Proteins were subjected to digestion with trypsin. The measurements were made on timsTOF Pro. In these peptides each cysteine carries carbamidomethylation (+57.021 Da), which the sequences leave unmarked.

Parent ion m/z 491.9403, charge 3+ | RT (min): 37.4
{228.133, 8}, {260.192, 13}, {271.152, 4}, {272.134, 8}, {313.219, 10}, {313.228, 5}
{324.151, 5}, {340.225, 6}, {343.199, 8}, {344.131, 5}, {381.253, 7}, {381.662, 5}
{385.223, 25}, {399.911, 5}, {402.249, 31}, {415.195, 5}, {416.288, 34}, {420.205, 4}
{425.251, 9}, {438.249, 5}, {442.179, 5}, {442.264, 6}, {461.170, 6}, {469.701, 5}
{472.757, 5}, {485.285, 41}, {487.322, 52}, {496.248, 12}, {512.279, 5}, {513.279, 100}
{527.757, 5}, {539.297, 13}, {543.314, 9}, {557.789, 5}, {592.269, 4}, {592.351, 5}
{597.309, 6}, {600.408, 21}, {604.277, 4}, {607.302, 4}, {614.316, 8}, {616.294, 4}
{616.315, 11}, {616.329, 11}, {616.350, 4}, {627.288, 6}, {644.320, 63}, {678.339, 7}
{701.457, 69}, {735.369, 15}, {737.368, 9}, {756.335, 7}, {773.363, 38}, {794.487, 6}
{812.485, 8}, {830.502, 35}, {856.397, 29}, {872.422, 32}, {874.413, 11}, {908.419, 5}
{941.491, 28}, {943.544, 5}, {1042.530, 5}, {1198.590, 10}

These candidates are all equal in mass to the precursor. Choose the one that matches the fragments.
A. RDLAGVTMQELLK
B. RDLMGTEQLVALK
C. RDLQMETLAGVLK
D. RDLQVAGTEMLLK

Answer: C
Tally of matched b and y ions: 4 for A, 3 for B, 11 for C and 4 for D.

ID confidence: 0.99
Ion assignments:
228.133  AGV internal
272.134  b2
343.199  TLAG internal
385.223  b3
416.288  y4
472.757  y9-NH3++
485.285  a4
487.322  y5
496.248  b4-NH3
513.279  b4
600.408  y6
616.329  a5
627.288  b5-NH3
644.320  b5
701.457  y7
756.335  b6-NH3
773.363  b6
812.485  y8-H2O
830.502  y8
856.397  b7-H2O
874.413  b7
Probable co-eluting peptide: TFLAVAHGAGMLMR (3+), giving y5 607.302, y7 735.369, y8 872.422, y10 1042.530